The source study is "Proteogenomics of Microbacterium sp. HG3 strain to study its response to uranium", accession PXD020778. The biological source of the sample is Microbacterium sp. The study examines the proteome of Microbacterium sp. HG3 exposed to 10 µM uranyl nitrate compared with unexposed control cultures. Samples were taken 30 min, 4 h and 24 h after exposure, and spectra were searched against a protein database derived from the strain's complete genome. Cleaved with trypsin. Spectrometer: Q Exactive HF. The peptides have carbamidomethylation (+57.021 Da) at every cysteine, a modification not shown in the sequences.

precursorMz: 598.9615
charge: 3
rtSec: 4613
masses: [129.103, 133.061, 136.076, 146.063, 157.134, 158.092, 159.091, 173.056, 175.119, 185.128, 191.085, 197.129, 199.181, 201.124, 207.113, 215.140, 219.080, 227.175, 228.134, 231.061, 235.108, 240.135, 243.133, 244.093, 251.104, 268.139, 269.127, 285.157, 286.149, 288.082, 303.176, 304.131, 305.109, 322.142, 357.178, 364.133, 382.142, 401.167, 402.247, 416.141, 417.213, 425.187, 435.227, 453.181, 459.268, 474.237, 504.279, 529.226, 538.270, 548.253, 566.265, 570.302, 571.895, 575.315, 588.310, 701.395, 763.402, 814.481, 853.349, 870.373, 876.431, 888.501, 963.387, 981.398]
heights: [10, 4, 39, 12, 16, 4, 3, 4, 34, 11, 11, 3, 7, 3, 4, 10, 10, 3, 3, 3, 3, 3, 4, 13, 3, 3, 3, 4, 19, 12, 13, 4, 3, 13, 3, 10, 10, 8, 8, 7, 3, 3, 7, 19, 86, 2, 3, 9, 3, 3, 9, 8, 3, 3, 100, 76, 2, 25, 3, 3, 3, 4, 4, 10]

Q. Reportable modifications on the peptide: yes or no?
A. No, there is none to report.

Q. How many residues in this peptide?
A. Length: 16 residues.

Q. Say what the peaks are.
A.
ion	m/z
y1 +R	175.119
y2 +Q	303.176
y3 +V	402.247
y4 +G	459.268
y5 +E	588.310
y6 +L	701.395
y7 +L	814.481
b2 +MS	219.080
b3 +Y	382.142
b4 +A	453.181
b5 +L	566.265
b9	981.398
y1-NH3	158.092
y2-NH3	286.149
y5-H2O	570.302
b3-H2O	364.133
b5-H2O	548.253
b9-H2O	963.387
a2	191.085
a4	425.187
a5	538.270
int AL-CO	157.134
int GD	173.056
int AL	185.128
int LL-CO	199.181
int YA-CO	207.113
int LE-CO	215.140
int LL	227.175
int VQ	228.134
int DD	231.061
int YA	235.108
int LE	243.133
int DQ	244.093
int SY	251.104
int GVQ	285.157
int GDD	288.082
int SYA-H2O	304.131
int SYA	322.142
int DQL	357.178
int LGDD	401.167
int GDDQ	416.141
int SYAL	435.227
immonium Y	136.076

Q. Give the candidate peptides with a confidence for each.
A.
- MSYALGDDQLLEGVQR - 99%

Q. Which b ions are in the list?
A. b2, b3, b4, b5 and b9.